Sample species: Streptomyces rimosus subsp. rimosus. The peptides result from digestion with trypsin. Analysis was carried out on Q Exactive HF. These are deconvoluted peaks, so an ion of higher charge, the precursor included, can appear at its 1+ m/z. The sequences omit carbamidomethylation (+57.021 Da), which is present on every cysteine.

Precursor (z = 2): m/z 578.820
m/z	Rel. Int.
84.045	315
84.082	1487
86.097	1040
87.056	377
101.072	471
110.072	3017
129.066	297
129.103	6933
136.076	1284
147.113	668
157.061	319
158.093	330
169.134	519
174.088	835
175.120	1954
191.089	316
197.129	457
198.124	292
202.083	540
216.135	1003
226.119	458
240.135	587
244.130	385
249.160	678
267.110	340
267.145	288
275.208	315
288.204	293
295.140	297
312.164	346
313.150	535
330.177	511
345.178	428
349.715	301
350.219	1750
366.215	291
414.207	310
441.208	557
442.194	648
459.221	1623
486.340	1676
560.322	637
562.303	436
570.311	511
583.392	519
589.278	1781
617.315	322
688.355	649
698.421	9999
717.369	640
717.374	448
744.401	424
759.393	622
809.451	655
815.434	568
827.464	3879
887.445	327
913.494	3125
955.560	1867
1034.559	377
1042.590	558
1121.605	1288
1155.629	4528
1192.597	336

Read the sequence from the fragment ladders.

Neutral precursor mass: 1155.625 Da, from m/z 578.820 at charge 2+.

Beginning at water plus a proton (19.018), read the y ions from the C-terminus:
y1 175.120: +156.102 = R
y2 288.204: +113.084 = L/I
y4 486.340: +198.136 = maybe V + V
y6 698.421: +212.081 = a gap (could be D + P, in either order)
y7 827.464: +129.043 = E
y8 955.560: +128.096 = K
y9 1042.590: +87.030 = S
Between the last y ion and the whole peptide (MH+): 114.04 = N

b series, read from the N-terminus, starting from a proton (1.007):
b2 202.083: +201.076 = a gap (could be N + S, in either order)
b3 330.177: +128.094 = K
b4 459.221: +129.044 = E

What the steps support is NSKE<gap 212.081><gap 198.136>LR; they leave the rest open. L = Leu or Ile.

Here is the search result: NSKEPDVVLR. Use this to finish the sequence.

212.081: PD, 212.080 by calculation
198.136: VV, 198.137 by calculation
The peptide's calculated mass is 1155.625 Da.

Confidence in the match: 0.99
Labelled peaks: 698.42 is y6, 827.46 is y7, 175.12 is y1, 955.56 is y8, 486.34 is y4, 459.22 is b4, 84.08 is imm(K-NH3), 86.10 is imm(L/I), 216.14 is int SK, 174.09 is a2, 809.45 is y7-H2O, 442.19 is b4-NH3, 1042.59 is y9, 441.21 is b4-H2O, 202.08 is b2, 313.15 is b3-NH3, 570.31 is precursor-NH3²⁺, 330.18 is b3, 345.18 is int SKE, 87.06 is a1, 312.16 is b3-H2O, 158.09 is y1-NH3, 84.05 is imm(E-H2O), 349.72 is y6²⁺, 288.20 is y2, 198.12 is int SK-H2O